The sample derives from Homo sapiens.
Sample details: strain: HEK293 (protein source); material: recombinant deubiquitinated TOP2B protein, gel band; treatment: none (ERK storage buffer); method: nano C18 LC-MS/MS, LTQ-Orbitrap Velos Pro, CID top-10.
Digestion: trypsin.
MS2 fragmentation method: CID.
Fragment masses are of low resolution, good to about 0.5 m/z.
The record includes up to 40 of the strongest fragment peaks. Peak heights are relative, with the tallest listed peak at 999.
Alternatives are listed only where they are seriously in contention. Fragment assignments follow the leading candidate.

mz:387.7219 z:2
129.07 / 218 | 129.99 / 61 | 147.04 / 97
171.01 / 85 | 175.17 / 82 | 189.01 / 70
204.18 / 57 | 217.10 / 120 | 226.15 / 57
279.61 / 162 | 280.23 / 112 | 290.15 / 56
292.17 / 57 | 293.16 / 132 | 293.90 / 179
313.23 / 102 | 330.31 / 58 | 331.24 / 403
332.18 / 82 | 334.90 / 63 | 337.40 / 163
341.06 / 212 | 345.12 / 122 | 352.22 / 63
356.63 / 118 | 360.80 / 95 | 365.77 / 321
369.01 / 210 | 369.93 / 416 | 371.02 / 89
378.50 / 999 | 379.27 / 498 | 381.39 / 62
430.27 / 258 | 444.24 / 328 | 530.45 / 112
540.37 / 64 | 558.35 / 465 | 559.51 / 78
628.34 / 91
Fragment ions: y1-H2O = 129.07, y1 = 147.04, a2 = 189.01, b2 = 217.10, y5 2+ = 279.61, y3-H2O = 313.23, y3 = 331.24, y6 2+ = 337.40, b3 = 345.12, precursor-H2O 2+ = 378.50, y4 = 430.27, b4 = 444.24, y5-H2O = 540.37, y5 = 558.35, y5 iso1 = 559.51, b6 = 628.34
Shortlist: {"TDKVPSK": 0.99}
Formula: C33H59N9O12 | Mass error: +1.2 ppm | Backbone bonds with an ion: 5 of 6 | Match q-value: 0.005 | Source protein: DNA topoisomerase 2-beta (TOP2B, Q02880) | Protein positions: 1484-1490 | Cleavage: one end was not made by the enzyme